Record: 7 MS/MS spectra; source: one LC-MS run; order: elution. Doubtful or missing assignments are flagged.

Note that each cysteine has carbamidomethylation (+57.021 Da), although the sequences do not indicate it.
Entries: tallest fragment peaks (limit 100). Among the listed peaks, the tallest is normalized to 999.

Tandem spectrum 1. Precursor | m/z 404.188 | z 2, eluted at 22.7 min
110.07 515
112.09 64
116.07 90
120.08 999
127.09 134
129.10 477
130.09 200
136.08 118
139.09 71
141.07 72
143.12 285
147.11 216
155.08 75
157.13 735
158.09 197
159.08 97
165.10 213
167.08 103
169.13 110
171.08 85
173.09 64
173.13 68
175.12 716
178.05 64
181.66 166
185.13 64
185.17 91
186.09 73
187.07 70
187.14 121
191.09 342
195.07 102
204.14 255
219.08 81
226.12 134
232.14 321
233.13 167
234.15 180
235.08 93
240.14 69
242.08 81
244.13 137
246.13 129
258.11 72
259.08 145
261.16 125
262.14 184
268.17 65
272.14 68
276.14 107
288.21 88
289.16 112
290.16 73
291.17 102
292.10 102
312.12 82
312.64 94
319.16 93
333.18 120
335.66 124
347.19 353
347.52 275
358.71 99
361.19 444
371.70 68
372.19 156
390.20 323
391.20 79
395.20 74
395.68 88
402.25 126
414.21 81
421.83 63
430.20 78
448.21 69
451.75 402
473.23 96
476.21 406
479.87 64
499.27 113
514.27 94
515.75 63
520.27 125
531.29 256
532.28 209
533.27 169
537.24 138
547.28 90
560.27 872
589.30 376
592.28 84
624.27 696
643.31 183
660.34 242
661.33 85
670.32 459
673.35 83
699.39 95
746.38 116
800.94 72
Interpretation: M[Oxidation]ALDEGR
Certainty: confident, 99%
Source protein: Probable conserved Mce associated membrane protein (Rv0175, O07419); Position in protein: 196-202; Protein's organism: Mycobacterium tuberculosis; Order not shown by the fragments: none
Assignments: y1 (175.12), y3 (361.19), y4 (476.21), y5 (589.30), a2 (191.09), y2 (232.14), y6 (660.34), y1-NH3 (158.09), y6-NH3 (643.31), parent-NH3^2 (395.68), b2 (219.08), b2-CH4SO (155.08), b3-CH4SO (268.17), Imm-R-NH3 (112.09)

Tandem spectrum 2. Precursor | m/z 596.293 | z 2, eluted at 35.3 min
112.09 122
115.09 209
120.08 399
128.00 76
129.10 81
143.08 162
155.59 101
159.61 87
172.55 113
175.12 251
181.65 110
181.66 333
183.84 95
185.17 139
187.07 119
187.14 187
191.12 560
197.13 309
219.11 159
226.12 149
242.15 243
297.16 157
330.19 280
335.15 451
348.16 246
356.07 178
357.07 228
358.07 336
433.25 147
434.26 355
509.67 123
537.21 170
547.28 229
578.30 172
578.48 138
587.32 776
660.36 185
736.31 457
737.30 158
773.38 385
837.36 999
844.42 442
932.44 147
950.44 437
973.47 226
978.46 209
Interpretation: AAVLTAQSDCR
Certainty: confident, 99%
Source protein: Probable conserved lipoprotein LppV (lppV, P71655); Position in protein: 164-174; Protein's organism: Mycobacterium tuberculosis; Order not shown by the fragments: A6-Q7, S8-D9
Assignments: y7 (837.36), y6 (736.31), y2 (335.15), y8 (950.44), y1 (175.12), b3 (242.15), a2 (115.09), y4 (537.21), b2 (143.08), Imm-R-NH3 (112.09)

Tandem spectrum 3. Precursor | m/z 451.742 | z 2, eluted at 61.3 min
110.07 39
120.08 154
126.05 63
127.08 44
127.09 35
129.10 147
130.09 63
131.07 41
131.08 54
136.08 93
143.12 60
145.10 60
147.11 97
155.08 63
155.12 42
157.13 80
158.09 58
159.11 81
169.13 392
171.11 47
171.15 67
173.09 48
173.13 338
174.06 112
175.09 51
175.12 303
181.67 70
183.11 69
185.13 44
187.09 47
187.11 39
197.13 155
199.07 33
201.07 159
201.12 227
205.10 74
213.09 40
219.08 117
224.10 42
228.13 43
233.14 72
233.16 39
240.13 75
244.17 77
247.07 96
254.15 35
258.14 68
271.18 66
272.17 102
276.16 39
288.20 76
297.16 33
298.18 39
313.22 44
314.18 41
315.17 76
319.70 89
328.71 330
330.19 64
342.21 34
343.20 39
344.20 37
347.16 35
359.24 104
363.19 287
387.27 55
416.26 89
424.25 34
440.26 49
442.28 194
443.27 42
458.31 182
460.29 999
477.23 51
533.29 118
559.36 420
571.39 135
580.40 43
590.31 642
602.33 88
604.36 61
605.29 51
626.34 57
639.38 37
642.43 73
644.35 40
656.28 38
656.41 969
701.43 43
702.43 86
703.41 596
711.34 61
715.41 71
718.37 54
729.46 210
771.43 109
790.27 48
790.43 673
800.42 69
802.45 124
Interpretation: MDPVTALR
Certainty: confident, 99%
Source protein: Polymerase/histidinol phosphatase N-terminal domain-containing protein (Rv3856c, P96221); Position in protein: 1-8; Protein's organism: Mycobacterium tuberculosis; Order not shown by the fragments: none
Assignments: y4 (460.29), y6 (656.41), y5 (559.36), y6^2 (328.71), y1 (175.12), y4-H2O (442.28), a2 (219.08), y7 (771.43), y3 (359.24), b2 (247.07), y6-H2O^2 (319.70), y2 (288.20), y2-NH3 (271.18), y1-NH3 (158.09), int. PVT (298.18), y6-NH3 (639.38), y3-NH3 (342.21)
Likely interfering peptide: LSLGGISEK/2 at m/z 452.26, with y1 (147.11), b2 (201.12), y2 (276.16), y3 (363.19), y5 (533.29), y6 (590.31), y8 (790.43)

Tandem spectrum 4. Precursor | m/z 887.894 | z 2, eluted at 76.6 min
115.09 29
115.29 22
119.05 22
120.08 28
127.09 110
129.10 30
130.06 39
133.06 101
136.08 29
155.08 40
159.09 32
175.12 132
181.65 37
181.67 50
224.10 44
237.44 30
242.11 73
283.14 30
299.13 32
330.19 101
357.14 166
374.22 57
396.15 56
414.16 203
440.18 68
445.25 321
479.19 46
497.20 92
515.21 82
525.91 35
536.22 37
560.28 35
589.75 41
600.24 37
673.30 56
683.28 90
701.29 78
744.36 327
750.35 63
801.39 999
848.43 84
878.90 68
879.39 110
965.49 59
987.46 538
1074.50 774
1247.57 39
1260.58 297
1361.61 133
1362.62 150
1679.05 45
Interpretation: GPSGDTWSWGPSDAAQR
Certainty: confident, 99%
Source protein: Uncharacterized protein Rv0036c (Rv0036c, P9WM91); Position in protein: 193-209; Protein's organism: Mycobacterium tuberculosis; Order not shown by the fragments: G1-P2, P11-S12, A15-Q16
Assignments: y8 (801.39), y10 (1074.50), y9 (987.46), y7 (744.36), y4 (445.25), y11 (1260.58), b5 (414.16), int. PSGD (357.14), y12 isotope (1362.62), y12 (1361.61), y1 (175.12), a2 (127.09), b6-H2O (497.20), b7-H2O (683.28), b6 (515.21), b7 (701.29), b3 (242.11), y3 (374.22), b5-H2O (396.15), a7 (673.30), b3-H2O (224.10), b2 (155.08), y5 (560.28), Imm-W (159.09), b4 (299.13)

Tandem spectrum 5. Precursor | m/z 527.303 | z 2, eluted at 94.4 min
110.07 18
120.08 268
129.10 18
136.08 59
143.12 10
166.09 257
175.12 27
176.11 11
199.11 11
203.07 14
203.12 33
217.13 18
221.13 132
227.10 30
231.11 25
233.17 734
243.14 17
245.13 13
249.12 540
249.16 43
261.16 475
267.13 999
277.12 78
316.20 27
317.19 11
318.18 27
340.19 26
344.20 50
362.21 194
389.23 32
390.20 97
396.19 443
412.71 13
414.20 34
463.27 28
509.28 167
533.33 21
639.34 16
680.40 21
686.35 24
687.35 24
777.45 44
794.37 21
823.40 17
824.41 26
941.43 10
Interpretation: YLPFLATTK
Certainty: fairly confident, 90%
Source protein: Adenylosuccinate lyase (purB, I6XWA1); Position in protein: 364-372; Protein's organism: Mycobacterium tuberculosis; Order not shown by the fragments: Y1-L2, L5-K9
Assignments: Imm-F (120.08), Imm-Y (136.08), y7 (777.45), a2 (249.16), y7^2 (389.23), y6 (680.40), y5 (533.33), y1-H2O (129.10)

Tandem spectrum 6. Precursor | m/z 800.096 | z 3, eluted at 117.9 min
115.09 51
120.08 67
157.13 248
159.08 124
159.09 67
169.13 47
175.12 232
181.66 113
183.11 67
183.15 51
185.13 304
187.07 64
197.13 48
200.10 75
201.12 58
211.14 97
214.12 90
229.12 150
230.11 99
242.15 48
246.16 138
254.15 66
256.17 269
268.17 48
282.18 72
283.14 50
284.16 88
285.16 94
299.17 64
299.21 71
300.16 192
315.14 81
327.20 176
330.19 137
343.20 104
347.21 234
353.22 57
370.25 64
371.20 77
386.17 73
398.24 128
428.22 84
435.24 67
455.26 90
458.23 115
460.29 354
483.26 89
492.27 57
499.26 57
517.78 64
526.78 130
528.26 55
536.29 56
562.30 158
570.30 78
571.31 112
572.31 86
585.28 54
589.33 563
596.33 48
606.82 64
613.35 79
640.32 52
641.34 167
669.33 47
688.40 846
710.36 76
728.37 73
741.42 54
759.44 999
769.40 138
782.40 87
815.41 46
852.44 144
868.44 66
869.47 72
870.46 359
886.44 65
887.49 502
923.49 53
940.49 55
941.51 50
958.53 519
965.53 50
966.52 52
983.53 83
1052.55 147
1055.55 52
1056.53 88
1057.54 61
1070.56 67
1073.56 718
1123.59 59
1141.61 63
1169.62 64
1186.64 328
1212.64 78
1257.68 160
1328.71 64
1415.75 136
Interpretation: AVNLSCVRAVAQGIFAEPVGSRP
Certainty: tentative, 45%
Assignments: y12 (1257.68), b11-H2O^2 (562.30), b10-H2O (1052.55), b10-H2O^2 (526.78), b4 (398.24), b11^2 (571.31), b3 (285.16), b19-NH3^2 (983.53), y7^2 (371.20), y4-NH3^2 (200.10), Imm-F (120.08), b10 (1070.56), y13 (1328.71), a4 (370.25), b11 (1141.61), y20^2 (1057.54), b11-H2O (1123.59), y10-NH3 (1055.55)

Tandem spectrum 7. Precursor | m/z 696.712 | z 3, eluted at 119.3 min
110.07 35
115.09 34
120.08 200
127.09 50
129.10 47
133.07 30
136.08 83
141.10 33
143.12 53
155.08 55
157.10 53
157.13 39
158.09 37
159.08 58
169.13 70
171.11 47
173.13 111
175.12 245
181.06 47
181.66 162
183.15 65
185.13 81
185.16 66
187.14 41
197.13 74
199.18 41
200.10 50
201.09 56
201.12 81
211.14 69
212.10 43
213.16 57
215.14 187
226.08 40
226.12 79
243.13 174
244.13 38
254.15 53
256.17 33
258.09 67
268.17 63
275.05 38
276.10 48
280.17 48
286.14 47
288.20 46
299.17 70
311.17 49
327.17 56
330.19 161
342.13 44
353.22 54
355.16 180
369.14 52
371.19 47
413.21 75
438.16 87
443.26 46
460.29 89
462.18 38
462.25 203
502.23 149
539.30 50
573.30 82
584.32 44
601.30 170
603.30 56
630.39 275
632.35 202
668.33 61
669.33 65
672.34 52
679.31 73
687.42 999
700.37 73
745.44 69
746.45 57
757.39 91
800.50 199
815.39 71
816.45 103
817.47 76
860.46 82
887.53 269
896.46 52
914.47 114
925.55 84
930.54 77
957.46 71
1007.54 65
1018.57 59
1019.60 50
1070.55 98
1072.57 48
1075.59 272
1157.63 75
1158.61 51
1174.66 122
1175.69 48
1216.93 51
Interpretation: ELAPGAEFVVGMSLGGLTAIR
Certainty: confident, 98%
Source protein: Esterase Rv0045c (Rv0045c, I6XU97); Position in protein: 110-130; Protein's organism: Mycobacterium tuberculosis; Order not shown by the fragments: E1-L2, A3-E7, G16-L17, T18-A19
Assignments: y7 (687.42), y6 (630.39), y11 (1075.59), y9 (887.53), y1 (175.12), Imm-F (120.08), y8 (800.50), a2 (215.14), int. PGAE (355.16), b2 (243.13), int. PGAEFV (601.30), int. PGAEF (502.23), y12 (1174.66), b9 (914.47), int. SL-CO (173.13), b11 (1070.55), y4 (460.29), int. LA (185.13), int. SL (201.12), int. APG (226.12), y12-NH3 (1157.63), b8 (815.39), int. GMS-H2O (258.09), b7 (668.33), y10 (1018.57), int. AE (201.09), int. PG (155.08), int. VG (157.10), int. LG-CO (143.12), b9-H2O (896.46), int. PG-CO (127.09), int. GMS (276.10), int. LG (171.11), int. VG-CO (129.10), y4-NH3 (443.26), y2 (288.20), int. LA-CO (157.13), y1-NH3 (158.09), int. VVG (256.17)

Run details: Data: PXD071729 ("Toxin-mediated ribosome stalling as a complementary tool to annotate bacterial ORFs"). In terms of species, the sample is from Mycobacterium tuberculosis H37Rv. The peptides come from proteins digested with trypsin. Acquisition instrument: Orbitrap Eclipse.